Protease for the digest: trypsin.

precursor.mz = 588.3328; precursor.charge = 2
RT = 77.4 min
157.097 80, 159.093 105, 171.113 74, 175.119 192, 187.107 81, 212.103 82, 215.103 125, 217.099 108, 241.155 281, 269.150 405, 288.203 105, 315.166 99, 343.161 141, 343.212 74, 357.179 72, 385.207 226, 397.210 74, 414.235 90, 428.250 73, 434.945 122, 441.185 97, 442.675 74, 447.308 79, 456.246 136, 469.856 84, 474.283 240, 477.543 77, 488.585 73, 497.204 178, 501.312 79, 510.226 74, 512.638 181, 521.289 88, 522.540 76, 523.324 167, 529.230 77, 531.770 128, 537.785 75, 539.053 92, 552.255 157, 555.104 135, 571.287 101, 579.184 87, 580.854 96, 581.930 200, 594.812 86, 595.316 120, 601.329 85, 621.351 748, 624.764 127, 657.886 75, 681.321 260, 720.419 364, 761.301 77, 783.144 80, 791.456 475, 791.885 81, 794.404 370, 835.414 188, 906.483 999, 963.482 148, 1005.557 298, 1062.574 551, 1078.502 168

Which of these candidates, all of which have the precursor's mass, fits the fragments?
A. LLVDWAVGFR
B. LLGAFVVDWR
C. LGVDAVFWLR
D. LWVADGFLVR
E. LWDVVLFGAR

The answer is C. Matched b and y ion counts: 2 for A, 2 for B, 12 for C, 2 for D and 2 for E.

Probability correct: 99%
Ions assigned: 157.097 -> int GV; 159.093 -> imm(W); 171.113 -> b2; 175.119 -> y1; 187.107 -> int VD-CO; 215.103 -> int VD; 288.203 -> y2; 343.161 -> int GVDA; 385.207 -> b4; 428.250 -> a5; 456.246 -> b5; 474.283 -> y3; 621.351 -> y4; 720.419 -> y5; 791.456 -> y6; 906.483 -> y7; 1005.557 -> y8; 1062.574 -> y9